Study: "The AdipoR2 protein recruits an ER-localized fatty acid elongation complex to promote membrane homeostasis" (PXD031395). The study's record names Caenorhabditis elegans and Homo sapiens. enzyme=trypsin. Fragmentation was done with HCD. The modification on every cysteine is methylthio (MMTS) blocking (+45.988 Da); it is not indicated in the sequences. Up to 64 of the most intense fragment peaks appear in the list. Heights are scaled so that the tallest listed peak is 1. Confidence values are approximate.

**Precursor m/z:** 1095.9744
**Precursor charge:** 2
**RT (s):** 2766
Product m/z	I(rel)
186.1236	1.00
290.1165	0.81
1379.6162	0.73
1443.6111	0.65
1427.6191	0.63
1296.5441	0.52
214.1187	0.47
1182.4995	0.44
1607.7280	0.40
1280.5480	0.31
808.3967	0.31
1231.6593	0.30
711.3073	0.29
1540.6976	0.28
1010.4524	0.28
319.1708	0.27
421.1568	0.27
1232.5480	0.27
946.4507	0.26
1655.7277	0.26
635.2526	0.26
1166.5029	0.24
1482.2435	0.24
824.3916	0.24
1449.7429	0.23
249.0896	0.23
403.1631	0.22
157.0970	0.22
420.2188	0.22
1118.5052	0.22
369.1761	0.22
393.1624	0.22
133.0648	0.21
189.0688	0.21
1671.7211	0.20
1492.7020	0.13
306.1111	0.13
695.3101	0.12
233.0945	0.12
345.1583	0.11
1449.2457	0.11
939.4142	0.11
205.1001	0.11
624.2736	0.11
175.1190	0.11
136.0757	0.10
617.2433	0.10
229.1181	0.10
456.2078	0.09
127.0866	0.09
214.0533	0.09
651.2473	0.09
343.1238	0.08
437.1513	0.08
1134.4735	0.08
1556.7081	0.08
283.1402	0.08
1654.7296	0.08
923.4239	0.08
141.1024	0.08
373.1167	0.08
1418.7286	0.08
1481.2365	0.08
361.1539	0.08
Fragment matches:
y1+ +R	175.1190
y3+ +GS	319.1708
y4+ +T	420.2188
y6+ +GM[Oxidation]	624.2736
y7+ +S	711.3073
y8+ +L	824.3916
y9+ +D	939.4142
y10+ +A	1010.4524
y12+ +GD	1182.4995
y13+ +N	1296.5441
y14+ +F	1443.6111
y15+ +I	1556.7081
y16+ +D	1671.7211
b2+ +TM	233.0945
b3+ +G	290.1165
b4+ +M	421.1568
b6+ +VD	635.2526
y10-CH4SO+	946.4507
y12-CH4SO+	1118.5052
y13-CH4SO+	1232.5480
y14-CH4SO+	1379.6162
y15-CH4SO+	1492.7020
y16-CH4SO+	1607.7280
b6-H2O+	617.2433
a2+	205.1001
a4+	393.1624
GM[Oxidation]T internal	306.1111
GMVD internal	403.1631
Possible sequences:
1. TMGMVDIFNGDADLSGM[Oxidation]TGSR (confidence 99%)
Mods: oxidation on M17
Theoretical neutral mass: 2189.9391 Da
Error: -2.2 ppm
Intensity explained: 52%
Taxon: Homo sapiens